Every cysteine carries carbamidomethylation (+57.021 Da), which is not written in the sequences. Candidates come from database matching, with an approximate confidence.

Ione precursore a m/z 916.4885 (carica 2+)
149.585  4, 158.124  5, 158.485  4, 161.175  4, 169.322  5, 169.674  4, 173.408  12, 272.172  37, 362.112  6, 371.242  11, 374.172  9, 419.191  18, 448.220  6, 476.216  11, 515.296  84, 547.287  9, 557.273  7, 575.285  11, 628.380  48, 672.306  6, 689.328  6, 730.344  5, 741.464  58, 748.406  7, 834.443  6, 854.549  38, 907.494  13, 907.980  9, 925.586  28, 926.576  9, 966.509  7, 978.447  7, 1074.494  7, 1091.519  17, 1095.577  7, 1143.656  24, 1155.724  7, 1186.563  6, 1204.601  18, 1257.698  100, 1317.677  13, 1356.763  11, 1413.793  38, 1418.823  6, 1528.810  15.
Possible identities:
- VGFDGVNW(diox)ALLIGSVPR (confidence 90%)
Molecular formula: C84H130N22O24 | Precursor mass error: -0.2 ppm | Matched intensity: 84% | Protein's organism: Ferrimicrobium acidiphilum | Precursor neutral mass: 1830.962 Da | Residues the ladder does not order: V1-F3, G13-S14, P16-R17
Explained peaks:
- y2, 272.172
- y3, 371.242
- y5, 515.296
- y6, 628.380
- y7, 741.464
- y8, 854.549
- y9, 925.586
- y10, 1143.656
- y11, 1257.698
- y12, 1356.763
- y13, 1413.793
- y14, 1528.810
- b4, 419.191
- b5, 476.216
- b6, 575.285
- b7, 689.328
- b10, 1091.519
- b11, 1204.601
- b12, 1317.677
- b6-H2O, 557.273
- b7-NH3, 672.306
- b10-NH3, 1074.494
- a5, 448.220
- a6, 547.287
- p-H2O²⁺, 907.494
- p-NH3²⁺, 907.980

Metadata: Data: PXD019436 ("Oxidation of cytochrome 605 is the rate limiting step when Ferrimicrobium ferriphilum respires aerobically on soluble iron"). The sample originates from Ferrimicrobium acidiphilum DSM 19497. Experimental condition: strain: DSM 19497; material: cells. The proteins underwent trypsin digestion. Mass spectrometer Orbitrap Fusion, fragmentation HCD.